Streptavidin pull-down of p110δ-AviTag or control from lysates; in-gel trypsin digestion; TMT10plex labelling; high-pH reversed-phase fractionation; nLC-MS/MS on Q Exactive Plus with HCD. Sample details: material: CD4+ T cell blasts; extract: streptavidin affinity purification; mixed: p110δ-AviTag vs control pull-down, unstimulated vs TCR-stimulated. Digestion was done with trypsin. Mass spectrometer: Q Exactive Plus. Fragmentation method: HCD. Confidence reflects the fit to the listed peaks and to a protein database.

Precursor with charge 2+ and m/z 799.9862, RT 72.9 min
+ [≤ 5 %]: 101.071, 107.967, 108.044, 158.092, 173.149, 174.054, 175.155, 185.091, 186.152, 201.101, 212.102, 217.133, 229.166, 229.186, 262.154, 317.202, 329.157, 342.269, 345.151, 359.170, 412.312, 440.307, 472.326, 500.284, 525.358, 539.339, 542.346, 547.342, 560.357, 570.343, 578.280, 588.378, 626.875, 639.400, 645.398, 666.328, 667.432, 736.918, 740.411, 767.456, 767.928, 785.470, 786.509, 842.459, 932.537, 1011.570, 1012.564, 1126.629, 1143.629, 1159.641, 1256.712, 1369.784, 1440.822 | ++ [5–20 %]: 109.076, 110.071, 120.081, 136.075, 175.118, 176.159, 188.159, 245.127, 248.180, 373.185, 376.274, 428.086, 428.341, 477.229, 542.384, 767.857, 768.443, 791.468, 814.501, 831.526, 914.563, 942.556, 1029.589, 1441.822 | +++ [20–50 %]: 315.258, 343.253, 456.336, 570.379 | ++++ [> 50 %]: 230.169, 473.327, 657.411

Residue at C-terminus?
Residue: lysine (K).

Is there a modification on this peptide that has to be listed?
Yep: a TMT 6/10/11-plex tag on the N-terminus and a TMT 6/10/11-plex tag on K10.

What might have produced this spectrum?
{"(tmt)-LLNPFQPSPK(tmt)": "99%"}

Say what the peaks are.
imm. Q at 101.071, imm. F at 120.081, internal-PS at 185.091, internal-NP at 212.102, internal-PF-CO at 217.133, whole tag at 230.169, internal-PF at 245.127, a1 at 315.258, b1 at 343.253, internal-NPF at 359.170, internal-PFQ at 373.185, y1 at 376.274, a2 at 428.341, b2 at 456.336, y2 at 473.327, y3-H2O at 542.346, a3 at 542.384, y3 at 560.357, b3 at 570.379, y4-H2O at 639.400, y4 at 657.411, b4 at 667.432, y5-H2O at 767.456, y5-NH3 at 768.443, y5 at 785.470, a5 at 786.509, precursor-NH3++ at 791.468, b5 at 814.501, a6 at 914.563, y6 at 932.537, b6 at 942.556, y7-H2O at 1011.570, y7-NH3 at 1012.564, y7 at 1029.589, y8 at 1143.629, y9 at 1256.712